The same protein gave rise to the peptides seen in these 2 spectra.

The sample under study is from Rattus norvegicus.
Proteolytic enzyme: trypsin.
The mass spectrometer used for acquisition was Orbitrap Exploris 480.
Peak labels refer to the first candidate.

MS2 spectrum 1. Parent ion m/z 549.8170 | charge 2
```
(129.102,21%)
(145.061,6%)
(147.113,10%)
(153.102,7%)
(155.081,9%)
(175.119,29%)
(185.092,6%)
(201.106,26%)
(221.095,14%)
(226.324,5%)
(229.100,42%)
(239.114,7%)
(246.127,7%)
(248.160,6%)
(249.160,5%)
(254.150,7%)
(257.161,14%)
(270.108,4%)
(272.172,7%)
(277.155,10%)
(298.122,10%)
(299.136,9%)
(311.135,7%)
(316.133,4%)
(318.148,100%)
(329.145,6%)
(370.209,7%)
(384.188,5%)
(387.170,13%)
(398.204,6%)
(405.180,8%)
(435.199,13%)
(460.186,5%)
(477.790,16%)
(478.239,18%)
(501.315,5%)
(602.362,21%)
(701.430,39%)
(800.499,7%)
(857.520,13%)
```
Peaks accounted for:
- y1 +R, 175.119
- y2 +P, 272.172
- y4 +TK, 501.315
- y5 +T, 602.362
- y6 +V, 701.430
- y7 +V, 800.499
- y8 +G, 857.520
- y9^2 +P, 477.790
- b2 +SG, 145.061
- b4 +PG, 299.136
- b5 +V, 398.204
- a5, 370.209
- PGV internal, 254.150
Best candidate: SGPGVVTTKPR (firm)

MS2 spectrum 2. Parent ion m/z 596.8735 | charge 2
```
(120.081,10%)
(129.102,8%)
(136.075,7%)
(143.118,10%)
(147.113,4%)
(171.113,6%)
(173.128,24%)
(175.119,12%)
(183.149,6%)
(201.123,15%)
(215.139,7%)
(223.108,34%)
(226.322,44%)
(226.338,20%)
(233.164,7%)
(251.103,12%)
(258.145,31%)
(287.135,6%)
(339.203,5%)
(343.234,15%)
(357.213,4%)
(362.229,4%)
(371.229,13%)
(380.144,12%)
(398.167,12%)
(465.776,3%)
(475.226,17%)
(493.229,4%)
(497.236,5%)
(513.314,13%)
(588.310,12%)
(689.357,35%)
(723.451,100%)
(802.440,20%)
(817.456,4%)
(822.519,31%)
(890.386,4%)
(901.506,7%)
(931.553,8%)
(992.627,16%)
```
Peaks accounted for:
- y1 +R, 175.119
- y4 +PLQ, 513.314
- y6 +PL, 723.451
- y6^2, 362.229
- y7 +V, 822.519
- y9 +GI, 992.627
- b2 +SL, 201.123
- b3 +G, 258.145
- b4 +I, 371.229
- a2, 173.128
- a4, 343.234
- LG-CO internal, 143.118
- LG internal, 171.113
- PLQ internal, 339.203
Best candidate: SLGIVPLPLQR (firm)

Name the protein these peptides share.
Microtubule-associated protein 1S (Map1s, P0C5W1).

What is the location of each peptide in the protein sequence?
SLGIVPLPLQR (357-367), SGPGVVTTKPR (519-529).

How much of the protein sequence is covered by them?
22 of its 972 residues (2%).